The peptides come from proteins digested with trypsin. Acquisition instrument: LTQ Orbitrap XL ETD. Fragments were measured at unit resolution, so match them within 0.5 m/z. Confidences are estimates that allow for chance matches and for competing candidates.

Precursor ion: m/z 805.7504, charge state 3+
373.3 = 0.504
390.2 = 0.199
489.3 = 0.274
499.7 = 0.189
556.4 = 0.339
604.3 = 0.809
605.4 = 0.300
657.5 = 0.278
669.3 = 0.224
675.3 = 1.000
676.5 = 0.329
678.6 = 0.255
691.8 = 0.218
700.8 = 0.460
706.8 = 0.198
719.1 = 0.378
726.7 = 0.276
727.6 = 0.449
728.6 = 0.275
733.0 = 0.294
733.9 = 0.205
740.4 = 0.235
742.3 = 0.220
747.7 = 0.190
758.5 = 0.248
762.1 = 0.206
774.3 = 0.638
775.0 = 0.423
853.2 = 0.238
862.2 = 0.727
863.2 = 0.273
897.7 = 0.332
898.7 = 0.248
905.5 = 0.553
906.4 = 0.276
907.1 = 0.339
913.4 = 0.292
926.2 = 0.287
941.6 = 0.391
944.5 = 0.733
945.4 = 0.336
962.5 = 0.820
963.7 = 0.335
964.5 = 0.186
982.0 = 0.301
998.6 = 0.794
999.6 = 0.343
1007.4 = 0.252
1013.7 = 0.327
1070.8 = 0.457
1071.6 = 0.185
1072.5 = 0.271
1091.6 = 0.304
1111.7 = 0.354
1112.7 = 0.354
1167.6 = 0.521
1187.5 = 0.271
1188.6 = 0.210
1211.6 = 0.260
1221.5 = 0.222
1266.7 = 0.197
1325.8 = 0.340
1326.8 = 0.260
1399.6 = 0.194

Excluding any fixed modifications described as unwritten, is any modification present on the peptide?
Yes - formylation on S19.

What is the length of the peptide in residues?
The peptide is 23 residues long.

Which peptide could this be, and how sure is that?
VVIDKENTVIVDGAGTEAS[+27.9949]VNTR, 90%

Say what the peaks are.
y3+ = 390.2 | y4+ = 489.3 | b10++ = 556.4 | y5+ = 604.3 | y5+ 13C = 605.4 | y6+ = 675.3 | y6+ 13C = 676.5 | b13++ = 691.8 | b14++ = 727.6 | b18-H2O++ = 897.7 | y8+ = 905.5 | y9+ = 962.5 | y9+ 13C = 963.7 | b9+ = 998.6 | b9+ 13C = 999.6 | b20++ = 1013.7 | b21++ = 1070.8 | y11-H2O+ = 1072.5 | b10+ = 1111.7 | y12-H2O+ = 1187.5 | y12-H2O+ 13C = 1188.6 | b12+ = 1325.8 | b12+ 13C = 1326.8